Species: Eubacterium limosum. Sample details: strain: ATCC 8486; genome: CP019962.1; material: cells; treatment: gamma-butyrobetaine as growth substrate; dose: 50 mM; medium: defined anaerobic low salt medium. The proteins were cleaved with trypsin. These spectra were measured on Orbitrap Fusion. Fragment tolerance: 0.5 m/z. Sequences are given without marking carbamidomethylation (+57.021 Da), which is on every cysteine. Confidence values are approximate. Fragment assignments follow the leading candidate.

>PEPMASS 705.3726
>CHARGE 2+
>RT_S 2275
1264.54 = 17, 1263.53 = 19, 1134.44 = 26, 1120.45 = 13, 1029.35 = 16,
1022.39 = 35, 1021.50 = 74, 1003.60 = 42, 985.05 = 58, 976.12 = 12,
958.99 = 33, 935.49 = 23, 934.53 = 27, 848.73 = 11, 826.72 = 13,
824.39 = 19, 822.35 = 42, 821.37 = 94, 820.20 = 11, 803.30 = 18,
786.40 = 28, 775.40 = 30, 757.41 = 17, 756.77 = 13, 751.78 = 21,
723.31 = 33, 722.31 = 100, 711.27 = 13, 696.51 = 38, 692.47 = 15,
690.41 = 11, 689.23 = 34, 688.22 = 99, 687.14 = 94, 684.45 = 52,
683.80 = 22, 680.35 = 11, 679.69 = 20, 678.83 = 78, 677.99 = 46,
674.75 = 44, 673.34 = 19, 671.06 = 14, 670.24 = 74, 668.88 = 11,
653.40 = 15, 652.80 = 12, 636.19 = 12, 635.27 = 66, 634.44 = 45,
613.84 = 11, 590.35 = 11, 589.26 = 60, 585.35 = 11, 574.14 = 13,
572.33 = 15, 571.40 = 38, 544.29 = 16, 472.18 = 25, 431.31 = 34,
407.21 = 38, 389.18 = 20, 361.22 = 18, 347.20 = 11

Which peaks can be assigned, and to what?
y(3) (407.21), y(5) (635.27), y(6) (722.31), y(7) (821.37), y(8) (934.53), y(9) (1021.50), y(10) (1120.45), y(11)++ (634.44), b(4) (389.18), b(6) (589.26), b(8) (775.40), b(10) (1003.60), b(11) (1134.44), b(12) (1263.53), b(8)-H2O (757.41), a(4) (361.22), prec-H2O++ (696.51), b(6) M+1 (590.35), y(5) M+1 (636.19), y(6) M+1 (723.31), y(7) M+1 (822.35), y(9) M+1 (1022.39), b(12) M+1 (1264.54)

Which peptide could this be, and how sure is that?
{"AAFVSLVSDLMEK": 0.99}

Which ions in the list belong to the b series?
b4, b6, b8, b10, b11 and b12.

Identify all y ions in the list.
y3, y5, y6, y7, y8, y9, y10 and y11.